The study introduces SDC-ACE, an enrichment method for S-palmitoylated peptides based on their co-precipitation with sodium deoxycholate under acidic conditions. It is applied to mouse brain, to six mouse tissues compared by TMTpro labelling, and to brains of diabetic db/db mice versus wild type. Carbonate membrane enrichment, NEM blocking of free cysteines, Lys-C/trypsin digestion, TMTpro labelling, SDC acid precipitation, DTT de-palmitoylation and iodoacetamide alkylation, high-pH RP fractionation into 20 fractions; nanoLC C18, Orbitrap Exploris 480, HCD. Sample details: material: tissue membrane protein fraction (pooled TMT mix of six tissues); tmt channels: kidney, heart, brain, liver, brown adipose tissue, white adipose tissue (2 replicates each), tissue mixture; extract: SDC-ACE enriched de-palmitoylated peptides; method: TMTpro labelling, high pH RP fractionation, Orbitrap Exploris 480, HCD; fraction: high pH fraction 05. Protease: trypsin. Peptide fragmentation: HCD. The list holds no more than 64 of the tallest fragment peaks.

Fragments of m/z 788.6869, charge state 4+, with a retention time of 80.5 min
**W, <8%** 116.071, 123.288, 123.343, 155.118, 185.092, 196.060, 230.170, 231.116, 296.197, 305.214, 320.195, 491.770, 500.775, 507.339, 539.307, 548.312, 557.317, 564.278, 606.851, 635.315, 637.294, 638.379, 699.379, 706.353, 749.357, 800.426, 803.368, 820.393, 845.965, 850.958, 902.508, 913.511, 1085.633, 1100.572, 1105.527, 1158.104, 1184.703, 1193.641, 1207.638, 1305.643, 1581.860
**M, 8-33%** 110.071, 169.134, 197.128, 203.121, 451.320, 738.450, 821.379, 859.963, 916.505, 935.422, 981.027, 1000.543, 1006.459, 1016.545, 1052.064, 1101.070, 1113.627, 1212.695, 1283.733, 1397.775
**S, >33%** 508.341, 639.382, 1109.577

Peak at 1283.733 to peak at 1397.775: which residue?
The difference is 114.042, which corresponds to asparagine (N), residue mass 114.043.

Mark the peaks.
110.071	immonium H
169.134	int PV-28
185.092	int PS
197.128	int PV
203.121	int VM-28
231.116	int VM
296.197	int PVV
305.214	whole tag
320.195	y3^2
451.320	y1
491.770	b9-18^2
500.775	b9^2
508.341	y2
548.312	b10-18^2
557.317	b10^2
564.278	int PSHLE
606.851	b11^2
635.315	int PSHLEA
639.382	y3
699.379	b6
738.450	y4
800.426	b7
850.958	b16-18^2
859.963	b16^2
913.511	b8
916.505	b17^2
981.027	b18^2
1000.543	b9
1016.545	b19^2
1052.064	b20^2
1085.633	a10
1100.572	b21-18^2
1101.070	b21-17^2
1109.577	b21^2
1113.627	b10
1158.104	b22^2
1184.703	a11
1207.638	b23^2
1212.695	b11
1283.733	b12
1397.775	b13
1581.860	b15

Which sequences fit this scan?
VTDRNITLSLVANPSHLEAADPVVMGK(tmtpro)
Confidence: almost certain
Competing matches: none

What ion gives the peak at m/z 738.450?
The ion y4 accounts for m/z 738.450: the last 4 residues (VMGK), charge 1+.

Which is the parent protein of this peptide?
2-oxoglutarate dehydrogenase complex component E1 (Ogdh, Q60597, Mus musculus), residues 361 to 387.

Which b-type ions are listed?
b6, b7, b8, b9, b10, b11, b12, b13, b15, b16, b17, b18, b19, b20, b21, b22 and b23.